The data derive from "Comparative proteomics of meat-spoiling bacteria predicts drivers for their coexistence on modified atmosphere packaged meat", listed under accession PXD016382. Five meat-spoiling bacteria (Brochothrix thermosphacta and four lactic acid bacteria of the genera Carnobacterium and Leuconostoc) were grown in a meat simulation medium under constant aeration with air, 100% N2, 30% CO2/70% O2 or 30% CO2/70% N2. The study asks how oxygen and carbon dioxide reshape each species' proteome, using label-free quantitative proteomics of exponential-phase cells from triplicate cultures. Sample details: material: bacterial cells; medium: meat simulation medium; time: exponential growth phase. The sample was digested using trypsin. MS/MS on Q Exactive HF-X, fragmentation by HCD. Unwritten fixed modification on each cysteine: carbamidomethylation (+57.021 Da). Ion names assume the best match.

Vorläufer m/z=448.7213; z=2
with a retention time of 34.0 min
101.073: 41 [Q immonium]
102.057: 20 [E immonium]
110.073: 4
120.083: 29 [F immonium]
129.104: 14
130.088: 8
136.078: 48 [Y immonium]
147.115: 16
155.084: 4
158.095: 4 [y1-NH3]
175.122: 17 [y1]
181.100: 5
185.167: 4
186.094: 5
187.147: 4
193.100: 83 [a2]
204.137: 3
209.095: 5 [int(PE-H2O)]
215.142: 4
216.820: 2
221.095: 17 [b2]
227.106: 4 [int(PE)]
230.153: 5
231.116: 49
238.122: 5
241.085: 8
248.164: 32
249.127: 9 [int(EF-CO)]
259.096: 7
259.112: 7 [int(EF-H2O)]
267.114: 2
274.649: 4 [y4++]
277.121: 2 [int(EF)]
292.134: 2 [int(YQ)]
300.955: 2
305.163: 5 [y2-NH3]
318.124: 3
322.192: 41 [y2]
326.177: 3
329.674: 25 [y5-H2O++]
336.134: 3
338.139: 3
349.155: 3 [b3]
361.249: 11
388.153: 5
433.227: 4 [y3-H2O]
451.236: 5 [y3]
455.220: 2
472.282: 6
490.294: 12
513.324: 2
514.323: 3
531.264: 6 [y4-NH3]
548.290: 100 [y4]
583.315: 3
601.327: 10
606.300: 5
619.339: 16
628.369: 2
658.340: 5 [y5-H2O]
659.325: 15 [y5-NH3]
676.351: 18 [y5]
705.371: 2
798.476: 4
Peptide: GYQPEFR
Match confidence: 0.99
Modified residues: none
Calculated mass: 895.4188 Da
Share of listed intensity explained: 65%
Bond coverage: 5 of 6
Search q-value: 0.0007
Protein: Ribose-5-phosphate isomerase A (rpiA, A0A5E9H5K3)
Protein's organism: Carnobacterium divergens
Observed mass: 895.428 Da